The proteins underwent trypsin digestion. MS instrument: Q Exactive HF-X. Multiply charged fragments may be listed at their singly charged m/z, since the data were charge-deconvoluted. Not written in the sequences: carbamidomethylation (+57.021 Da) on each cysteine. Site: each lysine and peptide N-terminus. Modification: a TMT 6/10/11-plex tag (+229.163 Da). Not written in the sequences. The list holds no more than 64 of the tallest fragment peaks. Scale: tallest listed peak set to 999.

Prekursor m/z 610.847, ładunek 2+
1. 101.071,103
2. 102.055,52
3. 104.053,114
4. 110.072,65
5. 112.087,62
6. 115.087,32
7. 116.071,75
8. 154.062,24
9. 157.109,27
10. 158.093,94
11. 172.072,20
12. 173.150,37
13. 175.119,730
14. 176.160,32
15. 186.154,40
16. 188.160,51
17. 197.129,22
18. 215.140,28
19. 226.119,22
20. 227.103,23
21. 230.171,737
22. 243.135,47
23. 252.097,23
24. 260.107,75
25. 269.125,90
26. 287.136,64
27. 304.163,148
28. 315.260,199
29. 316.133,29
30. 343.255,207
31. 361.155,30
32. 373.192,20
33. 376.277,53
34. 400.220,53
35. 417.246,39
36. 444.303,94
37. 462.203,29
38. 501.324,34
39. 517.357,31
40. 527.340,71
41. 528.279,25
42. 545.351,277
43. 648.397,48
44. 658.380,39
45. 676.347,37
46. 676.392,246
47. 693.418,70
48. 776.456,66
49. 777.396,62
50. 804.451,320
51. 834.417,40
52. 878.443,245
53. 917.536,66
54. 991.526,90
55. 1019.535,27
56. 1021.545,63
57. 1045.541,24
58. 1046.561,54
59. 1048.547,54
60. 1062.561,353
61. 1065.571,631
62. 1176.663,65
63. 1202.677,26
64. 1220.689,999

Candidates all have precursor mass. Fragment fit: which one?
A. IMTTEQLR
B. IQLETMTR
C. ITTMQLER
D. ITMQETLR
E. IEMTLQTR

Option C, ITTMQLER.

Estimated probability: 99%
Ion assignments: immonium Q 101.071, immonium E 102.055, immonium M 104.053, immonium R-NH3 112.087, y1-H2O 157.109, y1-NH3 158.093, y1 175.119, internal LE-CO 215.140, intact tag 230.171, internal LE 243.135, internal MQ 260.107, y2-NH3 287.136, y2 304.163, a1 315.260, b1 343.255, internal TMQ 361.155, internal MQL 373.192, y3-NH3 400.220, y3 417.246, b2 444.303, internal TTMQ 462.203, a3 517.357, b3-H2O 527.340, y4-NH3 528.279, b3 545.351, a4 648.397, b4-H2O 658.380, y5 676.347, b4 676.392, a5 776.456, y6 777.396, b5 804.451, y7 878.443, b6 917.536, prec 1220.689